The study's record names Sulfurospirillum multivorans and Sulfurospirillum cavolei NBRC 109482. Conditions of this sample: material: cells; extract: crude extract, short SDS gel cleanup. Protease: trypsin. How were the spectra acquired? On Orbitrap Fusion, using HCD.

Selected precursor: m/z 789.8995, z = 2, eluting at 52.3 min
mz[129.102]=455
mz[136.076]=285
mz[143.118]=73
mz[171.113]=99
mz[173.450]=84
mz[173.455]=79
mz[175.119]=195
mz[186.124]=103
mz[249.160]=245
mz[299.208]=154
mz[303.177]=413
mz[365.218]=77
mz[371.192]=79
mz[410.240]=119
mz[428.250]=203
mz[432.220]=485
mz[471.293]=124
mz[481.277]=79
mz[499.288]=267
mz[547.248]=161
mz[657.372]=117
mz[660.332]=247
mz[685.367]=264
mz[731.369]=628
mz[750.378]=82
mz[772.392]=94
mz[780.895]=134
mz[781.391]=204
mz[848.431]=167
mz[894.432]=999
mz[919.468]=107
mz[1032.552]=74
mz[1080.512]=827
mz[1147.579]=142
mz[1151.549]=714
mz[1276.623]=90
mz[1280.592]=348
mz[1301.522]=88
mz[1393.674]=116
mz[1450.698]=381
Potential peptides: {"KGLEAWYALDEQR": "very high"}
Formula: C71H107N19O22 | Matched intensity: 87% | Backbone bonds with an ion: 12 of 12
Fragment matches:
y_1 +R: 175.12
y_2 +Q: 303.18
y_3 +E: 432.22
y_4 +D: 547.25
y_5 +L: 660.33
y_6 +A: 731.37
y_7 +Y: 894.43
y_8 +W: 1080.51
y_9 +A: 1151.55
y_10 +E: 1280.59
y_11 +L: 1393.67
y_12 +G: 1450.70
b_2 +KG: 186.12
b_3 +L: 299.21
b_4 +E: 428.25
b_5 +A: 499.29
b_6 +W: 685.37
b_7 +Y: 848.43
b_8 +A: 919.47
b_9 +L: 1032.55
b_10 +D: 1147.58
b_11 +E: 1276.62
b_4-H2O: 410.24
b_5-H2O: 481.28
a_5: 471.29
a_6: 657.37
parent-H2O++: 780.90
parent-NH3++: 781.39
internal-GL-CO: 143.12
internal-GL: 171.11
internal-GLEA: 371.19
Y immonium: 136.08